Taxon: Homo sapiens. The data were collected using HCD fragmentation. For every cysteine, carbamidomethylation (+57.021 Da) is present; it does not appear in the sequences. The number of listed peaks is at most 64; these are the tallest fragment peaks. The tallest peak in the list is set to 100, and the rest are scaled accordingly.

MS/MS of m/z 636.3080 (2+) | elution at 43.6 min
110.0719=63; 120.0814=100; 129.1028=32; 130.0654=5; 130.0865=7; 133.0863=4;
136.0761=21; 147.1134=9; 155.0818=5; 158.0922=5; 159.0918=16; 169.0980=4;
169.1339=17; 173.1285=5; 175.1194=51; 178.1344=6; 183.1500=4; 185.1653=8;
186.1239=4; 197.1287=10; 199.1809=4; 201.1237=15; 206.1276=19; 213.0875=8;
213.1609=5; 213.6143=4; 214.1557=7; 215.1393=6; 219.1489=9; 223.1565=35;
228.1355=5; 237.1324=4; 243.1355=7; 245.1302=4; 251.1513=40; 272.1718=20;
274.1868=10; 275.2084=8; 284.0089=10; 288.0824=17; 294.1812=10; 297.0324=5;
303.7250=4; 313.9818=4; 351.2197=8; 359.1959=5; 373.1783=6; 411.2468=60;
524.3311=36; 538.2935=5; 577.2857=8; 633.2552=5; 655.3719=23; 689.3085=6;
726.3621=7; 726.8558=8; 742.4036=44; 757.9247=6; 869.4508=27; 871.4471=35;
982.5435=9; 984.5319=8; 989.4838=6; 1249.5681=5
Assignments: y1 (175.1194) | y2 (274.1868) | y3 (411.2468) | y4 (524.3311) | y5 (655.3719) | y6 (742.4036) | y7 (871.4471) | y8 (984.5319) | b3 (288.0824) | y1-NH3 (158.0922) | imm(H) (110.0719)
ID: DGDIESMLHVR
Reliability: firm, 99%
Chemical formula: C52H86N16O19S | Intensity explained: 37% | Bond coverage: 8 of 10 | Protein match: Raftlin-2 (RFTN2, Q52LD8) | Position in protein: 177-187 | Residues the ladder does not order: D1-D3